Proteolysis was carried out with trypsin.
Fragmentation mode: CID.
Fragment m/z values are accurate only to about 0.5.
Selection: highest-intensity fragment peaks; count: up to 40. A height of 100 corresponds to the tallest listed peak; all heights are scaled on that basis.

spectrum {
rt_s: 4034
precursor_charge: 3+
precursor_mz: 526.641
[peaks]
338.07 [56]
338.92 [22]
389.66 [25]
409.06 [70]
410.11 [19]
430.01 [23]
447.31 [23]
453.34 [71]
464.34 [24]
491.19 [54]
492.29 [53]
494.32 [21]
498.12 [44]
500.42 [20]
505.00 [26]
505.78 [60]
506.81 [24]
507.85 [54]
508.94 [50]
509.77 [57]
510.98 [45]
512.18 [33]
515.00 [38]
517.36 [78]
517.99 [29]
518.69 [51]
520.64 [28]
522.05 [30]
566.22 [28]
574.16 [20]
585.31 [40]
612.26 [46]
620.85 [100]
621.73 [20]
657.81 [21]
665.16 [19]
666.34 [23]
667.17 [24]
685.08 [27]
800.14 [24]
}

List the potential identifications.
AKPLIALADYIAYR
Certainty: 0.99

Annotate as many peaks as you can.
y2: 338.07
y3: 409.06
y4: 522.05
y5: 685.08
y6: 800.14
b8^2+: 389.66
b9^2+: 447.31
b12^2+: 620.85
y5-H2O: 667.17
a6: 566.22
b11^2+ or y10^2+: 585.31
parent-H2O^3+: 520.64

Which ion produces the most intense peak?
The signal at m/z 620.85 corresponds to b12^2+, namely the first 12 residues (AKPLIALADYIA), charge 2+.

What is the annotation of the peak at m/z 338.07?
Peak m/z 338.07 -> y2: the last 2 residues (YR), charge 1+.

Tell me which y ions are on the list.
y2, y3, y4, y5 and y6.